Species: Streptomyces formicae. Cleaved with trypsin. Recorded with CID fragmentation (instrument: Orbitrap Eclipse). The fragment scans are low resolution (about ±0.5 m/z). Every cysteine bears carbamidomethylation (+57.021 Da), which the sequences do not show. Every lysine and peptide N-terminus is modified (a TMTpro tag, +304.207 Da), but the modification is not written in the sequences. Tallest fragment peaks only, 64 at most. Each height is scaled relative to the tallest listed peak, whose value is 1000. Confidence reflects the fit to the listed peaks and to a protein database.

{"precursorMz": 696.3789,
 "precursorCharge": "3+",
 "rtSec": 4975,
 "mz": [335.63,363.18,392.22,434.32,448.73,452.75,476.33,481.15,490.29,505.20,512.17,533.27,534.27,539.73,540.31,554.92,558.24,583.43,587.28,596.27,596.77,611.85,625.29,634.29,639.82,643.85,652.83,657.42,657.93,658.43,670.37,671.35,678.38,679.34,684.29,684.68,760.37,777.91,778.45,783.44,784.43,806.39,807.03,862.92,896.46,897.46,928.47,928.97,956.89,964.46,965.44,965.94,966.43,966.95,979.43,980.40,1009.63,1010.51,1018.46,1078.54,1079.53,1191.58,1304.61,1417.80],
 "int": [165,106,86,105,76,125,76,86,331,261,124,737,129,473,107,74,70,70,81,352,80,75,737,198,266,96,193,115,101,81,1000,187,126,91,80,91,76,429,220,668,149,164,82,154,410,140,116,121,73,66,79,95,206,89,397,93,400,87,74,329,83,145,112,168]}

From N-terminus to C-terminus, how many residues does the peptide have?
It contains 18 residues.

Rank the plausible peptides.
EAEGSSGGVLLLHGLMGR 0.99

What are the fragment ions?
335.63: y6 2+
363.18: y3
392.22: y7 2+
434.32: b1
448.73: y8 2+
476.33: y4
490.29: b8 2+
505.20: b2 or y9 2+
533.27: y5
534.27: y5 M+1
539.73: b9 2+
554.92: y10 2+
583.43: y11 2+
587.28: b10-H2O 2+
596.27: b10 2+
611.85: y12 2+
634.29: b3
643.85: b11-H2O 2+
652.83: b11 2+
670.37: y6
671.35: y6 M+1
760.37: b5-H2O
777.91: b13 2+
783.44: y7
784.43: y7 M+1
806.39: b14 2+
862.92: b15 2+
896.46: y8
897.46: y8 M+1
928.97: b16 2+
956.89: b17 2+
979.43: b8
980.40: b8 M+1
1009.63: y9
1010.51: y9 M+1
1078.54: b9
1079.53: b9 M+1
1191.58: b10
1304.61: b11
1417.80: b12

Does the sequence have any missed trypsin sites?
Zero.